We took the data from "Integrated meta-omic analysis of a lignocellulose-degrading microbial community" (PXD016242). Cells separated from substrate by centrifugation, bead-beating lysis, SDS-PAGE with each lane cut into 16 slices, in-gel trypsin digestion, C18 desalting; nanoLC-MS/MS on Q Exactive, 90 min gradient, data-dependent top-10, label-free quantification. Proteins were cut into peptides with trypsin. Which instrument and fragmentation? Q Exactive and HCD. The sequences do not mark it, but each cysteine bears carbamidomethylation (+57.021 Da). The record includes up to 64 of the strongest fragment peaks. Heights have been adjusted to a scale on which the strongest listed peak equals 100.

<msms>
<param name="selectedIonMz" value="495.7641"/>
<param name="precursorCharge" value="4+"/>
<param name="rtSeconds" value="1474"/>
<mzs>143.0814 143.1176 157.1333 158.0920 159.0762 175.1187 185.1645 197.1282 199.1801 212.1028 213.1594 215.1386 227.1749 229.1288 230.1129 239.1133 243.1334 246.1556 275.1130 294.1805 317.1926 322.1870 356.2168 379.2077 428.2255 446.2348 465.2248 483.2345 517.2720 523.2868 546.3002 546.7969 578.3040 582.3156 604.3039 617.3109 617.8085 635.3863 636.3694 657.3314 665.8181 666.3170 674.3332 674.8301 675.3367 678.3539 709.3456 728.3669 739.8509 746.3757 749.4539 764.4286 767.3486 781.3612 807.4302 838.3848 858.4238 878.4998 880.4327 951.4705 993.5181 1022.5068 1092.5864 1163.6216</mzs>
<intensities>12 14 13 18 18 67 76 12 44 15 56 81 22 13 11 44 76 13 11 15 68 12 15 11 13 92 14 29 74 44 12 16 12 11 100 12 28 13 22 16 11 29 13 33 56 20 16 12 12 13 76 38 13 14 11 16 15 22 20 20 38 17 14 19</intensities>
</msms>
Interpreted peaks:
AA internal 143.0814
y1-NH3 158.0920
AS internal 159.0762
y1 175.1187
a2 185.1645
LI-CO internal 199.1801
AAS-H2O internal 212.1028
b2 213.1594
LI internal 227.1749
y2-NH3 229.1288
AAS internal 230.1129
y2 246.1556
y3 317.1926
y4-H2O 428.2255
y4 446.2348
y5 517.2720
b10²⁺ 546.7969
b11²⁺ 582.3156
y6 604.3039
y7-H2O 657.3314
y7 675.3367
y8-H2O 728.3669
y8 746.3757
b9 993.5181
b10 1092.5864
b11 1163.6216
Plausible peptides:
- VLILCAHDAVAAAASAEAAR	confident
Elemental formula: C84H142N26O27S
Monoisotopic mass: 1979.0258 Da
Precursor error: +0.7 ppm
Backbone bonds with an ion: 12 of 19
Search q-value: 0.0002
Protein: Periplasmic sugar-binding protein (rbsB, B5Y8T2)
Measured neutral mass: 1979.027 Da
Order taken from the database: V1-L2, I3-A9